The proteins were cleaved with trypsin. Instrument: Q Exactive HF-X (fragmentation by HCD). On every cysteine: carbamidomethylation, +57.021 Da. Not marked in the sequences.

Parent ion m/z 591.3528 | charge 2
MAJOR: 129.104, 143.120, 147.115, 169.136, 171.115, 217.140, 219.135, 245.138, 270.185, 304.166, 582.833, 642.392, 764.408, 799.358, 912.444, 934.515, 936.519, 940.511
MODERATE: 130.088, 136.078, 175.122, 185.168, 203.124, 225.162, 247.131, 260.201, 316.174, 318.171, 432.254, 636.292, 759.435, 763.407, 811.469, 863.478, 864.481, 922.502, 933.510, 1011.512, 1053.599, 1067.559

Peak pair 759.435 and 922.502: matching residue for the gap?
With a residue mass of 163.063, tyrosine (Y) matches the gap of 163.067.

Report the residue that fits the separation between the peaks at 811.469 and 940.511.
The spacing comes out at 129.042. That corresponds to glutamate (E), residue mass 129.043.

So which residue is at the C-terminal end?
Residue: lysine (K).

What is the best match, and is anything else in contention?
KLESSTLYLK, probability 99%

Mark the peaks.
{"y1 +K": 147.115, "y2 +L": 260.201, "y7": 811.469, "y8 +E": 940.511, "y9 +L": 1053.599, "b7": 759.435, "b8 +Y": 922.502, "y1-H2O": 129.104, "y1-NH3": 130.088, "b2-NH3": 225.162, "precursor-NH3++": 582.833, "Y immonium": 136.078}
Probably co-isolated: AVVLYGDESTK [z=2] - b2 171.115, b3 270.185, y6 636.292, y7 799.358, y8 912.444, y9 1011.512